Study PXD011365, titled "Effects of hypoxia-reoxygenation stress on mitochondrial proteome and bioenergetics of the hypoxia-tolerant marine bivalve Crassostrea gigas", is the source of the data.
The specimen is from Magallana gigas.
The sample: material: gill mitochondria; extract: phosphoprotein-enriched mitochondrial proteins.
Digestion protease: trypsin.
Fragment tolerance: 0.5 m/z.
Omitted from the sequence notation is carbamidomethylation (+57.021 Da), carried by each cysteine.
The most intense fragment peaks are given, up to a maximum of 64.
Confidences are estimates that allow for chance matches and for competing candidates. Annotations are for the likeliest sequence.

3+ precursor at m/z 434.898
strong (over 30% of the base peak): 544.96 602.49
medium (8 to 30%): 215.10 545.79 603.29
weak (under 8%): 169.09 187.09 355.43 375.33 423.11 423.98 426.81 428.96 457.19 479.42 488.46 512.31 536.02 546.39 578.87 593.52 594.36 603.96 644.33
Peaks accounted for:
* 423.98 = y7++
* 488.46 = y8++
* 544.96 = y9++
* 602.49 = y10++
* 215.10 = b2
* 578.87 = b10++
* 479.42 = y8-H2O++
* 593.52 = y10-H2O++
* 187.09 = a2
Best candidate: VDIEVDKEIDK
Probability: 0.99
Other possibilities: nothing close
Modified residues: none
Matched intensity: 83%
Bond coverage: 5 of 10
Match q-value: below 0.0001
Residues the ladder does not order: V5-D10